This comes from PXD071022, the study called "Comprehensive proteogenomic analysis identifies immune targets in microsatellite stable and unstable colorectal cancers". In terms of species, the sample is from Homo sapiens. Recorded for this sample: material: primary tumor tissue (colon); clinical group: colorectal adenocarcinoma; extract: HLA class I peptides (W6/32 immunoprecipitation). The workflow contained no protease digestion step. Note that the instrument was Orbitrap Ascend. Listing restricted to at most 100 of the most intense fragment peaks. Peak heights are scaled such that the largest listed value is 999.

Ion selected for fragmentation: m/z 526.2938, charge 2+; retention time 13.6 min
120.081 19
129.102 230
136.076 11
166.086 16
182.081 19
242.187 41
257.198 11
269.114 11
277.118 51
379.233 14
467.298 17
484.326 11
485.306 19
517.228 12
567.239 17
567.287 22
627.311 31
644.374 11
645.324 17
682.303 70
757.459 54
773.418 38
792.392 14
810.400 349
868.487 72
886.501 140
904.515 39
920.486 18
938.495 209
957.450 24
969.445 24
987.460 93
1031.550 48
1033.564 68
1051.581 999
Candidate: IKKDSGKEF
ID confidence: 0.99
Modified residues: none
Elemental formula: C47H78N12O15
Mass error: +2.0 ppm
Cleavages seen: 6 of 8
Source protein: Serine/threonine-protein kinase 17A (STK17A, Q9UEE5)
Location: 79-87
Residues whose order the peaks leave open: S5-K7
Peak assignments: immonium F = 120.08 | y1 = 166.09 | b2 = 242.19 | y2-H2O = 277.12 | b7++ = 379.23 | b4-H2O = 467.30 | b4 = 485.31 | y6 = 682.30 | b7 = 757.46 | y7-H2O = 792.39 | y7 = 810.40 | b8-H2O = 868.49 | b8 = 886.50 | y8-H2O = 920.49 | y8 = 938.50 | p = 1051.58